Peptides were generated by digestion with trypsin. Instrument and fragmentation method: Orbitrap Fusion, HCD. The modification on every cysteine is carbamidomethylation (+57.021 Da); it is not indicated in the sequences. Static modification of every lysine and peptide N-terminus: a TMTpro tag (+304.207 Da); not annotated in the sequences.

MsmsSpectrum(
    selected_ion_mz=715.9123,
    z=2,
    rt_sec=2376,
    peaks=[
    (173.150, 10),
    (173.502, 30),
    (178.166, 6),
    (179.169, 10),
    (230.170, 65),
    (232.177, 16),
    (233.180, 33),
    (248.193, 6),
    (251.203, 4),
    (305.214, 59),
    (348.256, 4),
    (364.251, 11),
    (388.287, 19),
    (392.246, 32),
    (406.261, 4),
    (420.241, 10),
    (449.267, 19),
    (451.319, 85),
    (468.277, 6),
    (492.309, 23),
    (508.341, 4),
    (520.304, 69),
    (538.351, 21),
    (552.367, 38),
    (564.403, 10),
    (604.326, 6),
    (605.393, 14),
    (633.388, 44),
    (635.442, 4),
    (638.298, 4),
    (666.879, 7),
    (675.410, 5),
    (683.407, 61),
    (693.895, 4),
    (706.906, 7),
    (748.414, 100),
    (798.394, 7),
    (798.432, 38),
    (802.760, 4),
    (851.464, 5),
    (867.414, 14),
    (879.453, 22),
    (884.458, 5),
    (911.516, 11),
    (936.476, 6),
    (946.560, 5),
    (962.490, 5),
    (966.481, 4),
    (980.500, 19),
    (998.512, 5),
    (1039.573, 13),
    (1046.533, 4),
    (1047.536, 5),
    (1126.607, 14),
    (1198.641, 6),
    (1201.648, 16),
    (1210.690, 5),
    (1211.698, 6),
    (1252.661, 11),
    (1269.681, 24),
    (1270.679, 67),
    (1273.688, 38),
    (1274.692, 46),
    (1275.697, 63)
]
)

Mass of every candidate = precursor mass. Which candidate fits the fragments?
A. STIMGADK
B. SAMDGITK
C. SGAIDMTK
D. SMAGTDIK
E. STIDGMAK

The answer is C, SGAIDMTK. b and y ion matches: 4 for A, 6 for B, 13 for C, 6 for D and 4 for E.

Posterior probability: 99%
Peaks accounted for: y1 +K = 451.32, y2 +T = 552.37, y3 +M = 683.41, y4 +D = 798.43, y5 +I = 911.52, y7 +GA = 1039.57, b1 +S = 392.25, b2 +G = 449.27, b3 +A = 520.30, b4 +I = 633.39, b5 +D = 748.41, b6 +M = 879.45, b7 +T = 980.50, b7-H2O = 962.49, a1 = 364.25, a3 = 492.31, a4 = 605.39, a6 = 851.46, prec-H2O^2+ = 706.91, cleaved tag = 305.21